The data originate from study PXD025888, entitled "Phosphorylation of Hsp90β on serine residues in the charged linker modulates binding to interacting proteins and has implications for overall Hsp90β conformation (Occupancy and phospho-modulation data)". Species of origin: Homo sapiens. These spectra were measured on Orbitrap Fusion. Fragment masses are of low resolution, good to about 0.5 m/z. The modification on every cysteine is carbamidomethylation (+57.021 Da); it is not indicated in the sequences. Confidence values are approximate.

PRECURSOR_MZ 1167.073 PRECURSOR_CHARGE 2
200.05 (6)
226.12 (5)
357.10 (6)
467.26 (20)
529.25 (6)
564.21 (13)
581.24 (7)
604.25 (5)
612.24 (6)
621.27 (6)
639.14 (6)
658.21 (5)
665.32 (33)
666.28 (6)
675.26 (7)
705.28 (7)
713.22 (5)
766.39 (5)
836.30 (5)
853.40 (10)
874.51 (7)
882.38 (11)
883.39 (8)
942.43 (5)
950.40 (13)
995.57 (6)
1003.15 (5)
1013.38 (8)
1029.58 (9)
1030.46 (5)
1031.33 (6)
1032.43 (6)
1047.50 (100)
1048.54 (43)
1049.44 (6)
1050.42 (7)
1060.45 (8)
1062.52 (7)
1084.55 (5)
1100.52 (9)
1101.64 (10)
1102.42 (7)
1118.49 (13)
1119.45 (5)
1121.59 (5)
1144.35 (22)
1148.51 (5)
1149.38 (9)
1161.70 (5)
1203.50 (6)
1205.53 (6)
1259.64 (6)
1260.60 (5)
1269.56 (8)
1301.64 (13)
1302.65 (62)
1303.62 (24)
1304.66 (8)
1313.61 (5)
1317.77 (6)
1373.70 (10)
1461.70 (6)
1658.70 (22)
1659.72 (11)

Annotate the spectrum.
- y5, 467.26
- y7, 665.32
- y8, 766.39
- y9, 853.40
- y10, 950.40
- y11, 1047.50
- y12, 1118.49
- y13, 1205.53
- y14, 1302.65
- y15, 1373.70
- y18, 1658.70
- b2, 200.05
- b6, 604.25
- b7, 675.26
- b11, 1031.33
- y9-NH3, 836.30
- y11-H2O, 1029.58
- b7-NH3, 658.21
- b10-H2O, 942.43
- b11-H2O, 1013.38
- b14-NH3, 1269.56
- y12-H2O or a12, 1100.52
- y7 13C, 666.28
- y11 13C, 1048.54
- y12 13C, 1119.45
- y14 13C, 1303.62
- y18 13C, 1659.72

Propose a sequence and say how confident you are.
AQTSTDAPTSAPSAPPSTPTPSAGK(+8), high, 99%

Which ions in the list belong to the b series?
b2, b6, b7 and b11.

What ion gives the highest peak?
The annotation at m/z 1047.50 is y11, which stands for the last 11 residues (PPSTPTPSAGK), charge 1+.

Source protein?
SURP and G-patch domain-containing protein 1 (SUGP1, Q8IWZ8), residues 99 to 123.

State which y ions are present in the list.
y5, y7, y8, y9, y10, y11, y12, y13, y14, y15 and y18.